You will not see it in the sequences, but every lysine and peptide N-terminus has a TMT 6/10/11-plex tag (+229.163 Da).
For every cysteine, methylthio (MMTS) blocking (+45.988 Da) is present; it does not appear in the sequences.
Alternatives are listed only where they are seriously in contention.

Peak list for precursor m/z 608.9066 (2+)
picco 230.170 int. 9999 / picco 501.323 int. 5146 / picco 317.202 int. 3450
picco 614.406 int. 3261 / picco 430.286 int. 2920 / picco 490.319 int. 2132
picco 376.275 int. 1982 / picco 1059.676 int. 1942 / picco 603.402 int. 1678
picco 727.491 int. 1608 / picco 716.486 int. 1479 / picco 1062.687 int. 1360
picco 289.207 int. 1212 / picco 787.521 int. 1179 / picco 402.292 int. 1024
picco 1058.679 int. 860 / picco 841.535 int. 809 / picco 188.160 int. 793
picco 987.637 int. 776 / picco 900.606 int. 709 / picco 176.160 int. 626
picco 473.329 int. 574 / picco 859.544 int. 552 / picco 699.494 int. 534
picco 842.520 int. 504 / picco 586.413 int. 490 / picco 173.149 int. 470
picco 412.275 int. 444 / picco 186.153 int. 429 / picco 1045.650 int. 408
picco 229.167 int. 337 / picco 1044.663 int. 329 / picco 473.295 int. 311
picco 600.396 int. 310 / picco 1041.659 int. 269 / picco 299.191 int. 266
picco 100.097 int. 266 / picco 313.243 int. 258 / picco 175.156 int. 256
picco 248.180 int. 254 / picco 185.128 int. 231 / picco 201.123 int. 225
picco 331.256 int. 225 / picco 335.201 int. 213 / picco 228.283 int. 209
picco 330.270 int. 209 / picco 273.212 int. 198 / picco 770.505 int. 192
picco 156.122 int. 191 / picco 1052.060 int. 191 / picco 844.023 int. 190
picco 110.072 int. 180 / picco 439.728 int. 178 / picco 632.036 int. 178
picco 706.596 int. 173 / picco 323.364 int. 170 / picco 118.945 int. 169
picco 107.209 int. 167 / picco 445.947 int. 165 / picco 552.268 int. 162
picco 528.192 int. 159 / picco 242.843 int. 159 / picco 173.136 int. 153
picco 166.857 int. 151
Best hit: SLALLNK - 99%
PTMs: only the fixed ones; Precursor mass error: +2.5 ppm; Matched intensity: 73%; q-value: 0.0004; Observed mass: 1215.799 Da; Order taken from the database: none
Assignments: LA internal at 185.128, intact tag at 230.170, a1+ at 289.207, b1+ at 317.202, y1+ at 376.275, a2+ at 402.292, b2-H2O+ at 412.275, b2+ at 430.286, y2-NH3+ at 473.295, a3+ at 473.329, y2+ at 490.319, b3+ at 501.323, a4+ at 586.413, precursor-NH3++ at 600.396, y3+ at 603.402, b4+ at 614.406, a5+ at 699.494, y4+ at 716.486, b5+ at 727.491, y5+ at 787.521, b6+ at 841.535, y6+ at 900.606

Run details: This one is from Oryctolagus cuniculus. Conditions of this sample: strain: New Zealand White; material: left ventricular myocardium; tmt channels: daunorubicin-treated and saline control, 3 animals each. Protease: trypsin. The instrument was Q Exactive, and the fragmentation method was HCD.